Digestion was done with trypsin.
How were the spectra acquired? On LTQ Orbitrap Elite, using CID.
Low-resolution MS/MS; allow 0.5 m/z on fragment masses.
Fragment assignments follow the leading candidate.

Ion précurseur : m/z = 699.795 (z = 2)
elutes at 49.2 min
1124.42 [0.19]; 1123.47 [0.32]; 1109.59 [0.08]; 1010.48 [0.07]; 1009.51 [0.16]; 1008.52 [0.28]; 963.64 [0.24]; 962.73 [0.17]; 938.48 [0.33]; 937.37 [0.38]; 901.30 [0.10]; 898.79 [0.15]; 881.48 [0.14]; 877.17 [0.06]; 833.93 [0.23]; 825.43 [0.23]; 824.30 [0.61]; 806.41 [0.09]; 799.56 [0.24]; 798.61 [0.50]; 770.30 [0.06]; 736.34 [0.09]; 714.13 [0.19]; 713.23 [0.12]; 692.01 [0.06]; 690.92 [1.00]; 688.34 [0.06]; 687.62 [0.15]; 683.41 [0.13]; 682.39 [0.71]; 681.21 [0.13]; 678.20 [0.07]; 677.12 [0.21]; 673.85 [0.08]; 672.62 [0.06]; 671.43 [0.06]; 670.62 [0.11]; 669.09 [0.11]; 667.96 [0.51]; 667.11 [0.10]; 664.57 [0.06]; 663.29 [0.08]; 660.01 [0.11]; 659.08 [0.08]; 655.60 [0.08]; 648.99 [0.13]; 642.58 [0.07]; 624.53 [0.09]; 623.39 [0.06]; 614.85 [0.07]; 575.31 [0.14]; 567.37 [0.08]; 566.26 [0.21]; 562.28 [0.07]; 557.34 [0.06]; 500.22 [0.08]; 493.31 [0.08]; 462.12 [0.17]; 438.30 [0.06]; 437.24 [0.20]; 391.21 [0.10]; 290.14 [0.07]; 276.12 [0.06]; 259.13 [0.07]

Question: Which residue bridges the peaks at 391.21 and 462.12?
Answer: Taking the difference yields 70.91, in agreement with alanine (A), residue mass 71.04.

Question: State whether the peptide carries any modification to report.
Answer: Yep: oxidation on M1.

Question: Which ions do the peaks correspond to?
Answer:
y(2) 290.14
y(3) 437.24
y(4) 566.26
y(6) 824.30
y(7) 937.37
y(8) 1008.52
y(9) 1123.47
y(9)²⁺ 562.28
b(2) 276.12
b(3) 391.21
b(4) 462.12
b(5) 575.31
b(9) 1109.59
b(2)-NH3 259.13
b(5)-H2O 557.34
parent-H2O²⁺ 690.92
y(3) iso1 438.30
y(4) iso1 567.37
y(6) iso1 825.43
y(8) iso1 1009.51
y(9) iso1 1124.42

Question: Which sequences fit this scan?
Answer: M(ox)QDALEEEFDR (almost certain)

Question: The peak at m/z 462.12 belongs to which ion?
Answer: That's b(4) at m/z 462.12, in other words the first 4 residues (MQDA), charge 1+.

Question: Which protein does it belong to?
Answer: Penicillin-binding protein 1A (ponA, A0AB74QBZ6), residues 420 to 430; it is shared, with other genes numbering 3.

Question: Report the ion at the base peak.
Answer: mz=690.92; ion=parent-H2O²⁺; description=the whole peptide after loss of water

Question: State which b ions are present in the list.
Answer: b2, b3, b4, b5 and b9.